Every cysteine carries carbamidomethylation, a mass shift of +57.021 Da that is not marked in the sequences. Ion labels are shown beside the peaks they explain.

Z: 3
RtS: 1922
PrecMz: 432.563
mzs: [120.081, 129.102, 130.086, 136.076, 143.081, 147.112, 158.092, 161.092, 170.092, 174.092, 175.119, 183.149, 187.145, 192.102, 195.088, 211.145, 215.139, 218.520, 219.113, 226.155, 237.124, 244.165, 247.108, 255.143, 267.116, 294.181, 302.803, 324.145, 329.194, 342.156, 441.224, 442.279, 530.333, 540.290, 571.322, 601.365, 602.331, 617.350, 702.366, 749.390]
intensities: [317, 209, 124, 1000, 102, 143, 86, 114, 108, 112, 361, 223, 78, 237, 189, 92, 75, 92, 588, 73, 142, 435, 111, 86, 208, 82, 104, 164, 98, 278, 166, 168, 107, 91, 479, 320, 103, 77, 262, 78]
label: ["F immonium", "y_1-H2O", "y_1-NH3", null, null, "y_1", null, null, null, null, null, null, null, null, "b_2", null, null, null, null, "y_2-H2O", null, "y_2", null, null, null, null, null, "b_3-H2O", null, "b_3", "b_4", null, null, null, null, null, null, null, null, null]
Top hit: HGFVEGTGGPLPK [90%]
Elemental formula: C59H90N16O17; Calculated monoisotopic mass: 1294.6670 Da; Explained intensity: 27%; From protein: Exported amino acid deaminase (PMI2149, B4F1F9); Residues: 41-53; Organism: Proteus mirabilis; Observed mass: 1294.667 Da; Order not shown by the fragments: H1-G2, E5-L11

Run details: The study covers Candida albicans and Proteus mirabilis HI4320. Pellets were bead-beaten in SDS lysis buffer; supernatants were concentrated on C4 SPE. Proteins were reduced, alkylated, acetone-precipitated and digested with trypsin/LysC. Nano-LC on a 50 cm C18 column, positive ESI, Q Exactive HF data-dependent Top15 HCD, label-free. Sample conditions: strain: HI4320; medium: KBM cell culture medium; treatment: none (unconditioned medium); time: 5 h. Digestion: trypsin. Data were collected on Q Exactive HF.